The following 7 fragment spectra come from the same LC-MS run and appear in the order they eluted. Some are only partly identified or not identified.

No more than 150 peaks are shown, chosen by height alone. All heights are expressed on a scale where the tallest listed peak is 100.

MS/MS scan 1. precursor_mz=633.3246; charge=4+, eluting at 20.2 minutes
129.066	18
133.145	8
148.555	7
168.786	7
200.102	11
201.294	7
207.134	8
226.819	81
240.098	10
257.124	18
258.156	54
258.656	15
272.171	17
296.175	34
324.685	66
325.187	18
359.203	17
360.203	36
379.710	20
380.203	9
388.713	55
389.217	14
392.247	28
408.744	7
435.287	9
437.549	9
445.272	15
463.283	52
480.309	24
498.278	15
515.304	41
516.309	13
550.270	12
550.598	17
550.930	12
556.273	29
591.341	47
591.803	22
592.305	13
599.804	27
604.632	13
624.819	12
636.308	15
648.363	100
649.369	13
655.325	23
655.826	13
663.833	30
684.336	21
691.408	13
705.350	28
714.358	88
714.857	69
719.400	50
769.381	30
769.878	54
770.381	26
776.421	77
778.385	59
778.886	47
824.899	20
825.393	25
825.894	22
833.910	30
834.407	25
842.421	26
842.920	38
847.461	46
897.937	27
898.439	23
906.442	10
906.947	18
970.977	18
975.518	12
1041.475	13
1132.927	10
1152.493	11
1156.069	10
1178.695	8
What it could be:
  (+304.21)-SAQGAGAQQTQGGGQRP(+15.99)DSRPR	fair
Neutral mass: 2529.269 Da
Matched peaks:
y2	272.17
y4	515.30
y4^2+	258.16
y11^2+	599.80
y12^2+	663.83
y13^2+	714.36
y14^2+	778.39
y15^2+	842.42
y17^2+	906.44
y17^3+	604.63
b1	392.25
b2	463.28
b3	591.34
b4	648.36
b5	719.40
b6	776.42
b7	847.46
b8	975.52
y4-NH3	498.28
y12-NH3^2+	655.33
y13-H2O^2+	705.35
y14-H2O^2+	769.38
y14-NH3^2+	769.88
y15-NH3^2+	833.91
y17-NH3^2+	897.94
b2-H2O	445.27
a2	435.29
a5	691.41
internal GA	129.07
internal AQ	200.10
internal QQ	257.12
tag reporter	133.15
y4^2+ 13C	258.66
y4 13C	516.31
b4 13C	649.37
y12-NH3^2+ 13C	655.83
y13^2+ 13C	714.86
y14-NH3^2+ 13C	770.38
y14^2+ 13C	778.89
y15-NH3^2+ 13C	834.41
y15^2+ 13C	842.92
y17-NH3^2+ 13C	898.44
y17^2+ 13C	906.95

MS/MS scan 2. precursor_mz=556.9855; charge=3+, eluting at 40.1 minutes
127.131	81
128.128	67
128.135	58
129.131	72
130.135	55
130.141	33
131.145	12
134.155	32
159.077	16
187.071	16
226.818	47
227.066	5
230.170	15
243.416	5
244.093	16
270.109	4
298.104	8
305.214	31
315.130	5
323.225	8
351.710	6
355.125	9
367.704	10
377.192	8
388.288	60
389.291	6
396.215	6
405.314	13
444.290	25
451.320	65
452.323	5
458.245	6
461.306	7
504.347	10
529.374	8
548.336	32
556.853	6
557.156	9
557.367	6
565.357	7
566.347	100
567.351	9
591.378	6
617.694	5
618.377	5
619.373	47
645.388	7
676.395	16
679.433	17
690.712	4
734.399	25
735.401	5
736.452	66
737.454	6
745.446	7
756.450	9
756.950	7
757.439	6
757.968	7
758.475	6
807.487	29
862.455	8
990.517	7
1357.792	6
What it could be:
  DAK(+304.21)DQAGIDK(+304.21)	firm
Monoisotopic mass: 1667.9339 Da | Neutral mass: 1667.935 Da
Matched peaks:
y1	451.32
y2	566.35
y3	679.43
y4	736.45
y5	807.49
b2	187.07
b3	619.37
b4	734.40
b4^2+	367.70
b5	862.46
b7	990.52
y2-H2O	548.34
b6-H2O^2+	458.25
a2	159.08
a3	591.38
internal DQ	244.09
internal DQA	315.13
internal AK(+304.21)	504.35
internal K(+304.21)DQ	676.40
intact tag	305.21
tag reporter	127.13
tag reporter	128.13
tag reporter	128.14
tag reporter	129.13
tag reporter	130.14
tag reporter	130.14
tag reporter	131.15
tag reporter	134.16
y1 13C	452.32
y2 13C	567.35
b4 13C	735.40
y4 13C	737.45

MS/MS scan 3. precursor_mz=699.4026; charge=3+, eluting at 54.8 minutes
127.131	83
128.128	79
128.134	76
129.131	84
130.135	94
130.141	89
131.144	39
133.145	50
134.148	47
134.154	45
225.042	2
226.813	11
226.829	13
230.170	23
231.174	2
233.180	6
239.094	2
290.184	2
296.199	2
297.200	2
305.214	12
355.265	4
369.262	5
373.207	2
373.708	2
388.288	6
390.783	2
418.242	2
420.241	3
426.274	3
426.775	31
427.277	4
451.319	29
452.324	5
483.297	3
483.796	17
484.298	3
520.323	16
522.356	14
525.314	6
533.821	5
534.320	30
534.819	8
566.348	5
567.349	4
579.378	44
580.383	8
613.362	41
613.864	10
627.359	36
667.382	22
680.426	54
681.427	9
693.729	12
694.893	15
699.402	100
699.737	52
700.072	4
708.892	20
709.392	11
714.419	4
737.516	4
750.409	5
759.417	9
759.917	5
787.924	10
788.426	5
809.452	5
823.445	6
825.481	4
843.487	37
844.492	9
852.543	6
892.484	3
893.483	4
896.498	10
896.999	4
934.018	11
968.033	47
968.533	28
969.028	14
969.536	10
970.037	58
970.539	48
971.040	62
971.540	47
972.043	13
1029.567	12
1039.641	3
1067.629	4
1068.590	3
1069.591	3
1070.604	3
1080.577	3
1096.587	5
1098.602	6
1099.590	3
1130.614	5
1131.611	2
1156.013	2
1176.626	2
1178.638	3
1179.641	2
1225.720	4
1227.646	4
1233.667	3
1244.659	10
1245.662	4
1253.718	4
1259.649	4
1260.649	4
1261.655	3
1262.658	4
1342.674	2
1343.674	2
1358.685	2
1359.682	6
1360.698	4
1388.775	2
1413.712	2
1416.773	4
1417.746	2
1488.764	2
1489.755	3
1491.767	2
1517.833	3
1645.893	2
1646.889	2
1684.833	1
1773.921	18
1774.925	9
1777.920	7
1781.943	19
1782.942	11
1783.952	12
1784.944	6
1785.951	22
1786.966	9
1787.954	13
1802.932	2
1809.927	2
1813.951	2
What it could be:
  (+304.21)-K(+304.21)DNTWYTGAK(+304.21)	firm
Monoisotopic mass: 2095.1884 Da | Neutral mass: 2095.186 Da
Matched peaks:
y1	451.32
y2	522.36
y3	579.38
y4	680.43
y5	843.49
y6	1029.57
y7	1130.61
y8	1244.66
y9	1359.68
b1	737.52
b1^2+	369.26
b2	852.54
b2^2+	426.78
b3^2+	483.80
b4	1067.63
b4^2+	534.32
b5	1253.72
b5^2+	627.36
b6	1416.77
b6^2+	708.89
b7	1517.83
b7^2+	759.42
b8^2+	787.92
b9	1645.89
b9^2+	823.45
y5-H2O	825.48
b4-H2O^2+	525.31
b7-H2O^2+	750.41
a4	1039.64
a5	1225.72
a6	1388.78
parent-NH3^3+	693.73
parent^3+	699.40
intact tag	305.21
tag reporter	127.13
tag reporter	128.13
tag reporter	128.13
tag reporter	129.13
tag reporter	130.14
tag reporter	130.14
tag reporter	131.14
tag reporter	133.15
tag reporter	134.15
tag reporter	134.15
b2^2+ 13C	427.28
y1 13C	452.32
b3^2+ 13C	484.30
b4^2+ 13C	534.82
y3 13C	580.38
y4 13C	681.43
parent^3+ 13C	699.74
parent^3+ 13C2	700.07
b6^2+ 13C	709.39
b7^2+ 13C	759.92
b8^2+ 13C	788.43
y5 13C	844.49
y7 13C	1131.61
y8 13C	1245.66
b9 13C	1646.89

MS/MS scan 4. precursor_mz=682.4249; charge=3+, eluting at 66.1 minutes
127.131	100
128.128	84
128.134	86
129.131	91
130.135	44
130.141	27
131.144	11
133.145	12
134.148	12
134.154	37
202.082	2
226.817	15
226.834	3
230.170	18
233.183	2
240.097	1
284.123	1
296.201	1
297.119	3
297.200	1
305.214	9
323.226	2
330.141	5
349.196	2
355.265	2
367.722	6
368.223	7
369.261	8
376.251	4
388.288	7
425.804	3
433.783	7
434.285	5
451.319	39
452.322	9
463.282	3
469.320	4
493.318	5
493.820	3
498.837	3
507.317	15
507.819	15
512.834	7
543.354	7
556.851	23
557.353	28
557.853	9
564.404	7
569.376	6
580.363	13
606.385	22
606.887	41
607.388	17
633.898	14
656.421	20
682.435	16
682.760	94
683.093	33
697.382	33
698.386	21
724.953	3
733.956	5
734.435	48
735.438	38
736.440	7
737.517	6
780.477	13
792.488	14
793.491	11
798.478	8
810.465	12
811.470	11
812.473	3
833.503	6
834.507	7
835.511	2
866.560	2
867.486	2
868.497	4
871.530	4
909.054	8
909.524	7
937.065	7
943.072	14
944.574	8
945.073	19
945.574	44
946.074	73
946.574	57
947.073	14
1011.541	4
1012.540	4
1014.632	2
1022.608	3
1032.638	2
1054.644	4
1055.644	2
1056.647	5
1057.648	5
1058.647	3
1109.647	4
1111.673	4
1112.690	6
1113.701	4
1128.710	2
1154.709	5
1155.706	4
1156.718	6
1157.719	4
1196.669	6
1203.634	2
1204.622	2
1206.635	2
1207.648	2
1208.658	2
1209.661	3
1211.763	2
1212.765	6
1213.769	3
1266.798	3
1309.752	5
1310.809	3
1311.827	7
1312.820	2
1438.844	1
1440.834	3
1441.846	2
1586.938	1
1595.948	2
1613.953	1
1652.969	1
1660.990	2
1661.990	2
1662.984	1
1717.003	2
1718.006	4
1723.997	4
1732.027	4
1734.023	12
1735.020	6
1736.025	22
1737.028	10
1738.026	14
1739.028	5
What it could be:
  (+304.21)-K(+304.21)EFVVVPGEK(+304.21) isolated at M+1	firm
Monoisotopic mass: 2043.2550 Da | Neutral mass: 2044.253 Da (M+1 peak)
Matched peaks:
y1	451.32
y2	580.36
y4	734.44
y4^2+	367.72
y5	833.50
b1	737.52
b1^2+	369.26
b2	866.56
b2^2+	433.78
b3^2+	507.32
b4	1112.69
b4^2+	556.85
b5	1211.76
b5^2+	606.39
internal PGE	284.12
intact tag	305.21
tag reporter	127.13
tag reporter	128.13
tag reporter	128.13
tag reporter	129.13
tag reporter	130.14
tag reporter	130.14
tag reporter	131.14
tag reporter	133.15
tag reporter	134.15
tag reporter	134.15
y4^2+ 13C	368.22
b2^2+ 13C	434.29
y1 13C	452.32
b3^2+ 13C	507.82
b4^2+ 13C	557.35
b4^2+ 13C2	557.85
b5^2+ 13C	606.89
b5^2+ 13C2	607.39
y4 13C	735.44
y4 13C2	736.44
y5 13C	834.51
y5 13C2	835.51
b4 13C	1113.70
b5 13C	1212.77
b5 13C2	1213.77

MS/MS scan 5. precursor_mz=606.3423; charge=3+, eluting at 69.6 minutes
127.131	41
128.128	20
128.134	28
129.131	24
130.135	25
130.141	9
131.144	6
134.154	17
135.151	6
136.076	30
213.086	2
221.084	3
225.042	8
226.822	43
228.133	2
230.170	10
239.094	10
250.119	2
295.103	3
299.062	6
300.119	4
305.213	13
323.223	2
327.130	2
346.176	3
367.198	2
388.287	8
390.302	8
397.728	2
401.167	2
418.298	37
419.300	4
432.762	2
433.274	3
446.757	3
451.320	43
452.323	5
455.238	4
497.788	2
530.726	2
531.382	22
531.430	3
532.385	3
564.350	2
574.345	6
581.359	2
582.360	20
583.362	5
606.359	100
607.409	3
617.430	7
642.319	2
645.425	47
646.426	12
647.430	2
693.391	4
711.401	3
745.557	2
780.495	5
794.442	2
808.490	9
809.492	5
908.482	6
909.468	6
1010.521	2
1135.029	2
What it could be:
  (+304.21)-ILNYTNT(-18.01)EMK(+304.21)	tentative
  (+304.21)-ILNYT(-18.01)NTEMK(+304.21)	speculative
Same sequence; the site is what is uncertain.
Neutral mass: 1816.005 Da
Matched peaks under the best match:
y1	451.32
y2	582.36
y3	711.40
y4	794.44
y4^2+	397.73
y5	908.48
b1	418.30
b2	531.38
b3	645.43
b4	808.49
y2-H2O	564.35
y3-H2O	693.39
a1	390.30
a3	617.43
a4	780.50
internal T(-18.01)E	213.09
internal LN	228.13
internal NT(-18.01)E	327.13
immonium Y	136.08
intact tag	305.21
tag reporter	127.13
tag reporter	128.13
tag reporter	128.13
tag reporter	129.13
tag reporter	130.14
tag reporter	130.14
tag reporter	131.14
tag reporter	134.15
tag reporter	135.15
b1 13C	419.30
y1 13C	452.32
b2 13C	532.39
y2 13C	583.36
b3 13C	646.43
b3 13C2	647.43
b4 13C	809.49

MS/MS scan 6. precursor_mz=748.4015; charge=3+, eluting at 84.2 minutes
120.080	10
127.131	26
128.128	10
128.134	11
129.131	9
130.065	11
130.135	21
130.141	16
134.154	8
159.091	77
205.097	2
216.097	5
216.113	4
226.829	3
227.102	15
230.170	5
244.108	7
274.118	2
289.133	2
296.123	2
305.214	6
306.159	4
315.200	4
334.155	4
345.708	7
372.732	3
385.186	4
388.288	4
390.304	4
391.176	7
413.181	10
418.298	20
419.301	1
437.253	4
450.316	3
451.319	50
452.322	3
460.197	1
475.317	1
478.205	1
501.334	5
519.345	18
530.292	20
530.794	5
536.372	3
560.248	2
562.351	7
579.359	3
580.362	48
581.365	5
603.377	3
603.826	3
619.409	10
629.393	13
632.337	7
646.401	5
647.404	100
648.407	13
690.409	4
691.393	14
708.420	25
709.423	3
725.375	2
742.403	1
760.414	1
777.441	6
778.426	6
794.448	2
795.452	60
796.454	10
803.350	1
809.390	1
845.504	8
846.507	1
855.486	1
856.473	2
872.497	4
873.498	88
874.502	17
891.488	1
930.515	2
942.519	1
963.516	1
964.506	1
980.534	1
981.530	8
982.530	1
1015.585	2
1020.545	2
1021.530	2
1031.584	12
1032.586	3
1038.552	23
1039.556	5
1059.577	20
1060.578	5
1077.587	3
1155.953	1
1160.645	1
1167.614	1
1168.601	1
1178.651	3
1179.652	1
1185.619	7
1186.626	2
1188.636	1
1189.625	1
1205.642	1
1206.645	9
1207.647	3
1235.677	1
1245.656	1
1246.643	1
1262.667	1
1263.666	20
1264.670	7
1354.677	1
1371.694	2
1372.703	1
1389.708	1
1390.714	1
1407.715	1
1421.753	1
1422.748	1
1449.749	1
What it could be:
  (+304.21)-QAQQLGEWLMADDK(+304.21) isolated at M+2	speculative
Neutral mass: 2242.183 Da (M+2 peak)
Matched peaks:
y1	451.32
b4	760.41
b5	873.50
b6	930.52
b7	1059.58
b8	1245.66
b4-H2O	742.40
b5-H2O	855.49
b5-NH3	856.47
a5	845.50
internal EWLM	560.25
immonium W	159.09
tag reporter	127.13
tag reporter	128.13
tag reporter	128.13
tag reporter	129.13
tag reporter	130.14
tag reporter	130.14
tag reporter	134.15
y1 13C	452.32
a5 13C	846.51
b5 13C	874.50
b7 13C	1060.58

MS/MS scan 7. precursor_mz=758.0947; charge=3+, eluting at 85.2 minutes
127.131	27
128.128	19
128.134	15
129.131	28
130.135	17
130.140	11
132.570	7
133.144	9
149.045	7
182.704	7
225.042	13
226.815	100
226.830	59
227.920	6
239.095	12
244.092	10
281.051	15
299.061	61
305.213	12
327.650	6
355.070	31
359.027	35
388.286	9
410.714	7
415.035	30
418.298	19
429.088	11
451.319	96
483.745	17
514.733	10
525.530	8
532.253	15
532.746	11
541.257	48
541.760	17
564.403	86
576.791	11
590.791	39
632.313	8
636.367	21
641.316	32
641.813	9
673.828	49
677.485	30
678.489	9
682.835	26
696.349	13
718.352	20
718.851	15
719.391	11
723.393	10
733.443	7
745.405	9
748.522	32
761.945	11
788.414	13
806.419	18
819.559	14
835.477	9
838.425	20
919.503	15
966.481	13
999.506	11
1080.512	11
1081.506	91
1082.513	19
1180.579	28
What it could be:
  (+304.21)-LW(+31.99)SDQDVTTAAALLK(+304.21)	good
Monoisotopic mass: 2271.2608 Da | Neutral mass: 2271.262 Da
Matched peaks:
y1	451.32
y2	564.40
y3	677.49
y4	748.52
y5	819.56
b1	418.30
b2	636.37
b3	723.39
b4	838.43
b5	966.48
b6	1081.51
b7	1180.58
intact tag	305.21
tag reporter	127.13
tag reporter	128.13
tag reporter	128.13
tag reporter	129.13
tag reporter	130.14
tag reporter	130.14
tag reporter	133.14
y3 13C	678.49
b6 13C	1082.51

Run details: The protease here was trypsin. The measurements were made on Orbitrap Fusion Lumos.